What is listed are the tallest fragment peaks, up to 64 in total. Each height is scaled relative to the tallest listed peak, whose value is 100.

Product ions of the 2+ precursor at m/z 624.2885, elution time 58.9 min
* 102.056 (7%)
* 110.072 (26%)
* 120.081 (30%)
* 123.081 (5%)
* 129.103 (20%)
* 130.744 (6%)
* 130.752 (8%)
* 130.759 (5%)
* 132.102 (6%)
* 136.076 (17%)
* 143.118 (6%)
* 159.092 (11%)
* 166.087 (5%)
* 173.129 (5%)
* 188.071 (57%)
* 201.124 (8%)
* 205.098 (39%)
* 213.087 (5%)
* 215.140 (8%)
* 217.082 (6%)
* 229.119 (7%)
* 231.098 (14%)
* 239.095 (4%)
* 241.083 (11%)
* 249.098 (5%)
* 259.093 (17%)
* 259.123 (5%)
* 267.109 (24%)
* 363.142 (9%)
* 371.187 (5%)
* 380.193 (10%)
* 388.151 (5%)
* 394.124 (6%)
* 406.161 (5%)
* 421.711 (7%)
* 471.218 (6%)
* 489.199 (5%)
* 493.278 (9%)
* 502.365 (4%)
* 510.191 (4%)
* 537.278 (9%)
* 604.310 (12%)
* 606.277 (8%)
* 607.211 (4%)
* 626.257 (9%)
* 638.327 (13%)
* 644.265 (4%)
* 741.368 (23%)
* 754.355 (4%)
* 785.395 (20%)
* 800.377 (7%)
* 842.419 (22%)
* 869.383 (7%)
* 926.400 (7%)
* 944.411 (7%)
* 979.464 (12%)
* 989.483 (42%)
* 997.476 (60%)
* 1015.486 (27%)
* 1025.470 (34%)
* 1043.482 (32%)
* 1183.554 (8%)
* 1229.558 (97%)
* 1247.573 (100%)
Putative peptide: EEFTHKDGVW
ID confidence: 99%
Not ruled out: n/a
Modifications: none
Formula: C57H78N14O18
Calculated mass: 1246.5619 Da
Mass error: +0.5 ppm
Backbone bonds with an ion: 6 of 9
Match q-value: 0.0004
Species: Homo sapiens
Measured neutral mass: 1246.562 Da
Residues whose order the peaks leave open: K6-G8
Fragment assignments: 102.056 [a1], 110.072 [imm(H)], 120.081 [imm(F)], 159.092 [imm(W)], 205.098 [y1], 231.098 [a2], 241.083 [b2-H2O], 259.093 [b2], 371.187 [y6^2], 388.151 [b3-H2O], 406.161 [b3], 421.711 [y7^2], 489.199 [b4-H2O], 604.310 [y5], 626.257 [b5-H2O], 644.265 [b5], 741.368 [y6], 754.355 [b6-H2O], 842.419 [y7], 869.383 [b7-H2O], 926.400 [b8-H2O], 944.411 [b8], 989.483 [y8], 1015.486 [a9], 1025.470 [b9-H2O], 1043.482 [b9], 1247.573 [precursor]

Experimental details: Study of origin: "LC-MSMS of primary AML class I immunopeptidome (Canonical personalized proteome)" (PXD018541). Sampled organism(s): Homo sapiens. The sample: material: xenograft tumor from NSG mouse; clinical group: acute myeloid leukemia; extract: MHC class I peptides. The peptides were not produced by a protease digestion step. Source instrument: Q Exactive HF.